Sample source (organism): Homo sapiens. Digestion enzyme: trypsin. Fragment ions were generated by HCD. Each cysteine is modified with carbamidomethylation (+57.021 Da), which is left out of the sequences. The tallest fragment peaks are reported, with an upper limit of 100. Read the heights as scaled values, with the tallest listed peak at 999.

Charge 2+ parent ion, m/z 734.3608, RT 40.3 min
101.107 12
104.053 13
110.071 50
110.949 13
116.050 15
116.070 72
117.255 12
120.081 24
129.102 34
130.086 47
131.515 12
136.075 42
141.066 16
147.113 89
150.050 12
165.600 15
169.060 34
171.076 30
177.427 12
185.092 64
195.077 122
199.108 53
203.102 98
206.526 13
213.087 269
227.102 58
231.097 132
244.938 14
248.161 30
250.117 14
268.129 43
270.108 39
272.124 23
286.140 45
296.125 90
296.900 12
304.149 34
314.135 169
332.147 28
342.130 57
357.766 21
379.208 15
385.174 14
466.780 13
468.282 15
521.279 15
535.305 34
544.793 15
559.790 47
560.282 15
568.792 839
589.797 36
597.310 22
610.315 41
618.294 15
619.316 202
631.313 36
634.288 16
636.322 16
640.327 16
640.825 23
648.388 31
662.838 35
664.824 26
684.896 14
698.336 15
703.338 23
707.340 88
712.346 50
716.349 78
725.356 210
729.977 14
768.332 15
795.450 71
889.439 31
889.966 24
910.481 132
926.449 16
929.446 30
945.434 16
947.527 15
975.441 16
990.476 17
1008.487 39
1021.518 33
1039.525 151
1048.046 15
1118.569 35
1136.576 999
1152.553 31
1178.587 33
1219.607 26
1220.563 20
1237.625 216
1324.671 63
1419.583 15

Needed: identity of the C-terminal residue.
Lysine, i.e. K.

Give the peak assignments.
{"147.113": "y1+", "248.161": "y2+", "535.305": "y4+", "648.388": "y5+", "795.450": "y6+", "910.481": "y7+", "1039.525": "y8+", "1136.576": "y9+", "568.792": "y9++", "1237.625": "y10+", "619.316": "y10++", "662.838": "y11++", "231.097": "b2+", "332.147": "b3+", "1220.563": "b10+", "129.102": "y1-H2O+", "130.086": "y1-NH3+", "1021.518": "y8-H2O+", "1118.569": "y9-H2O+", "559.790": "y9-H2O++", "560.282": "y9-NH3++", "1219.607": "y10-H2O+", "610.315": "y10-H2O++", "213.087": "b2-H2O+", "314.135": "b3-H2O+", "116.070": "a1+", "203.102": "a2+", "304.149": "a3+", "725.356": "precursor-H2O++", "199.108": "internal TP", "227.102": "internal PE", "268.129": "internal STP-H2O", "286.140": "internal STP", "342.130": "internal PED", "101.107": "imm. K", "104.053": "imm. M", "120.081": "imm. F"}

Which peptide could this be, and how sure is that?
[+42.0106]-TSTPEDFIRMTK
Match confidence: 0.99

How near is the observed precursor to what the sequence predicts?
We calculate m/z 734.3610, so the error is -0.3 ppm.

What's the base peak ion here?
For m/z 1136.576, the assignment is y9+: the last 9 residues (PEDFIRMTK), charge 1+.

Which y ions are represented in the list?
y1, y2, y4, y5, y6, y7, y8, y9, y10 and y11.